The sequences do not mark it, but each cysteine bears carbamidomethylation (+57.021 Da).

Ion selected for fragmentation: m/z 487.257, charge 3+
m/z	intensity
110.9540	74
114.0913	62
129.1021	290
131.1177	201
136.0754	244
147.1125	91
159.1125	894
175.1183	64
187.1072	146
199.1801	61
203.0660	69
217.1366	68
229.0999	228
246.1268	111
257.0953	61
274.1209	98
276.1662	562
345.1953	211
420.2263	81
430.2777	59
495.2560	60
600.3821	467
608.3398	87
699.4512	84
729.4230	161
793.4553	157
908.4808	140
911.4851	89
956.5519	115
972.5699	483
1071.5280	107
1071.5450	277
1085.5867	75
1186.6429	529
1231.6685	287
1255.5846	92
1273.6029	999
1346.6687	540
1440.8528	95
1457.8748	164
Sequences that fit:
  LCTENLLKPDTR | 99%
Explained intensity: 26% | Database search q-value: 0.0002 | Residues whose order the peaks leave open: N5-L6, L7-D10
Peak identities:
mz,ion
175.1183,y1
276.1662,y2
729.4230,y6
956.5519,y8
1085.5867,y9
1186.6429,y10
1346.6687,y11
274.1209,b2
246.1268,a2

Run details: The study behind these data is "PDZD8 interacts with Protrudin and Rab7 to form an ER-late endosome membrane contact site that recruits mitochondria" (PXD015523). Sampled organism(s): Homo sapiens. Conditions of this sample: strain: HCT116; material: cells; treatment: DSP crosslinking; extract: immunoprecipitation, on-bead tryptic digest. The proteins had been digested by trypsin. Mass spectrometer used: Q Exactive Plus. Processing: isotope clusters collapsed and converted to charge 1; other peaks left as measured.